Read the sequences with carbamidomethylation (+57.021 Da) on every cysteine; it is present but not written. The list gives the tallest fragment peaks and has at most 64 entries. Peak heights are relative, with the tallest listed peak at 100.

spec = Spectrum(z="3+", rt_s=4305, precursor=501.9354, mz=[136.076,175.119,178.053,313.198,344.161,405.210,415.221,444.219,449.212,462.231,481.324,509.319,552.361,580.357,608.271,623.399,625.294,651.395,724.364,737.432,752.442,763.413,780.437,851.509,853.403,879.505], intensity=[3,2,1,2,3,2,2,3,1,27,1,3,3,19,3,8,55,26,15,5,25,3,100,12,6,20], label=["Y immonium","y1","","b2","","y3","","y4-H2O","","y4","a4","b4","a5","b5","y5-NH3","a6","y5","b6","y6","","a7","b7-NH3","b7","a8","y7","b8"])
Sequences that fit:
1. (carb)-LRPVAAEVYGTER (favoured, 80%)

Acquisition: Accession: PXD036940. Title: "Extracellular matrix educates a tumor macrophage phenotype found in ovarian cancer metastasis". Derived from Homo sapiens. Decellularized tissue sections; ECM enriched, solubilized in 8 M urea, reduced, alkylated, Lys-C and trypsin digested; label-free nanoUPLC-MS/MS (Orbitrap), Mascot search. Sample details: clinical group: ovarian cancer metastasis; extract: ECM enrichment, urea solubilization, trypsin digest. The peptides come from proteins digested with trypsin. The data come from Q Exactive.